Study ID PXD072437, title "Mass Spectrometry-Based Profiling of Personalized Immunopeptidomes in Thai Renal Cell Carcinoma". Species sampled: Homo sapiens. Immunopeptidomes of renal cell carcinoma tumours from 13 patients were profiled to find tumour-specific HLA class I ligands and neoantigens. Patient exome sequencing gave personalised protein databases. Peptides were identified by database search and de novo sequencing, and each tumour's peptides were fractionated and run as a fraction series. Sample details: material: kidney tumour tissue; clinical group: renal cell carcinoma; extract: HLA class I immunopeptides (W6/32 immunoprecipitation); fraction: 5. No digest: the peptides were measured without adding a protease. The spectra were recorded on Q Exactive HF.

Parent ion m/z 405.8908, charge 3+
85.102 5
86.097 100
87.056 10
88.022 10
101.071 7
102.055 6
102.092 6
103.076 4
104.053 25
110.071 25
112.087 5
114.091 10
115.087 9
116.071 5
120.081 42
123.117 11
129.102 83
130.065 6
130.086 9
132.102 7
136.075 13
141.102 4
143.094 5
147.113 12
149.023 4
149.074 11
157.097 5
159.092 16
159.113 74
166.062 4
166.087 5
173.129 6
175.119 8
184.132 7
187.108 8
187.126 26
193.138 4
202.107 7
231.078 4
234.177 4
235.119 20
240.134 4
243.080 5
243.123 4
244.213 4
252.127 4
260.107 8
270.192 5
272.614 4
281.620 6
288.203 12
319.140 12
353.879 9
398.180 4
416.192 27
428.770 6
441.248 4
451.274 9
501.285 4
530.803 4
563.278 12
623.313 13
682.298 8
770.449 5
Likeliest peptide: SVMQKIIPHY
Certainty: 90%
Next best: none
PTMs: none; Precursor mass error: +2.0 ppm; Intensity explained: 38%; Cleavages seen: 4 of 9; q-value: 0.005; Protein match: Transmembrane protein 161B (TMEM161B, Q8NDZ6); Location: 16-25; Organism: Homo sapiens
Ions assigned: 86.097 -> immonium L/I; 159.113 -> a(2); 416.192 -> y(3); 104.053 -> immonium M; 110.071 -> immonium H; 136.075 -> immonium Y; 319.140 -> y(2); 187.108 -> b(2); 101.071 -> immonium Q; 770.449 -> y(6); 441.248 -> y(7)-NH3++; 501.285 -> internal MQKI; 398.180 -> y(3)-H2O